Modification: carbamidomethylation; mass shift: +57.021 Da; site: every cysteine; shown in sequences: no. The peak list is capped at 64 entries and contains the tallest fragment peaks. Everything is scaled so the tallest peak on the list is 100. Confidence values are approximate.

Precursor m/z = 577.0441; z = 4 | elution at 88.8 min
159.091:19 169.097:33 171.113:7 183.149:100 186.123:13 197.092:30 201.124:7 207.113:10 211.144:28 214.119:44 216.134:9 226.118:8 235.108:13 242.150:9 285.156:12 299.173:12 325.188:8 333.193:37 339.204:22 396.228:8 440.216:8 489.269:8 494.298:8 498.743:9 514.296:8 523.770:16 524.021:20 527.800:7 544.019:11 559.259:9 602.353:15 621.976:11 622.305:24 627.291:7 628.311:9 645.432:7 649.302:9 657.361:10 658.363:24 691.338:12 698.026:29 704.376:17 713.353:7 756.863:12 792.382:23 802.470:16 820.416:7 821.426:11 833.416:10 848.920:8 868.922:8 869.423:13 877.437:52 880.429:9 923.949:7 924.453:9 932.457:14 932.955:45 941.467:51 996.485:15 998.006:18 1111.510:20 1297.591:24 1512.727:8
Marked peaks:
| m/z | ion |
|---|---|
| 333.19 | y2 +WK |
| 704.38 | y5 +KNE |
| 833.42 | y6 +E |
| 996.49 | y7 +Y |
| 498.74 | y7(2+) |
| 1111.51 | y8 +D |
| 1297.59 | y9 +W |
| 649.30 | y9(2+) |
| 713.35 | y10(2+) +K |
| 1512.73 | y11 +S |
| 756.86 | y11(2+) |
| 792.38 | y12(2+) +A |
| 848.92 | y13(2+) +L |
| 877.44 | y14(2+) +G |
| 941.47 | y15(2+) +Q |
| 998.01 | y16(2+) +I |
| 698.03 | y17(3+) +P |
| 523.77 | y17(4+) |
| 214.12 | b2 +VN |
| 559.26 | y4-17 |
| 868.92 | y14-17(2+) |
| 932.46 | y15-18(2+) |
| 932.96 | y15-17(2+) |
| 197.09 | b2-17 |
| 186.12 | a2 |
| 171.11 | int GL |
| 183.15 | int PI-28 |
| 211.14 | int PI |
| 216.13 | int SK |
| 242.15 | int IQ |
| 299.17 | int IQG |
| 325.19 | int NPI |
| 339.20 | int PIQ |
| 396.23 | int PIQG |
| 159.09 | imm. W |
| 524.02 | y17(4+) isotope |
| 869.42 | y14-17(2+) isotope |
Peptide matches:
1) VNPIQGLASKWDYEKNEWK: 99%
Elemental formula: C106H157N27O31
Calculated mass: 2304.1539 Da
Intensity explained: 72%
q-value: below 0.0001
Taxon: Homo sapiens
Precursor neutral mass: 2304.147 Da
Stretches of unproven order: V1-N2, K15-E17, W18-K19

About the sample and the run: The material is from Homo sapiens. Experimental condition: material: retinal pigment epithelium, organelle-enriched fraction; clinical group: no AMD (Minnesota Grading System stage 1). Digestion of the proteins employed trypsin. Instrument used: Orbitrap Fusion Lumos.